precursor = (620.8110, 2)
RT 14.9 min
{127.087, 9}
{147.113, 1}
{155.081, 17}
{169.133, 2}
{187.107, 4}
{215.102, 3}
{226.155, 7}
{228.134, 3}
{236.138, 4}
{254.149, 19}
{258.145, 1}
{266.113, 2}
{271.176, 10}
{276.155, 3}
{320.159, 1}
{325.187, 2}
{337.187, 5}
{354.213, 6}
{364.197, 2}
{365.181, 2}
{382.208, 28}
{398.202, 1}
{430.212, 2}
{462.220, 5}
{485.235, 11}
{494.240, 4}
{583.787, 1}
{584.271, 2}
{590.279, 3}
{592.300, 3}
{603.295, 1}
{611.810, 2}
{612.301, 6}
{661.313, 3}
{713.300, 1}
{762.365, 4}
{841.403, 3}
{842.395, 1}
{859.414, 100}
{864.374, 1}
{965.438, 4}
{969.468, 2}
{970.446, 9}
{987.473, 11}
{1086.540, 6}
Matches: {"GPVQPTAQGEEK": "firm"}
PTMs: none; Elemental formula: C52H85N15O20; Stretches of unproven order: G9-E10
Matched peaks:
127.087: a2
147.113: y1
155.081: b2
226.155: a3
228.134: internal-VQ
236.138: b3-H2O
254.149: b3
258.145: y2-H2O
276.155: y2
325.187: internal-PVQ
354.213: a4
364.197: b4-H2O
365.181: b4-NH3
382.208: b4
398.202: internal-QPTA
430.212: y8++
462.220: y4
485.235: y9-H2O++
494.240: y9++
583.787: y11-NH3++
590.279: y5
592.300: y11++
611.810: p-H2O++
612.301: p-NH3++
661.313: y6
762.365: y7
841.403: y8-H2O
842.395: y8-NH3
859.414: y8
969.468: y9-H2O
970.446: y9-NH3
987.473: y9
1086.540: y10

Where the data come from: Sample details: run type: standard. The fragments were produced by HCD. Sample: chemically synthesised peptides.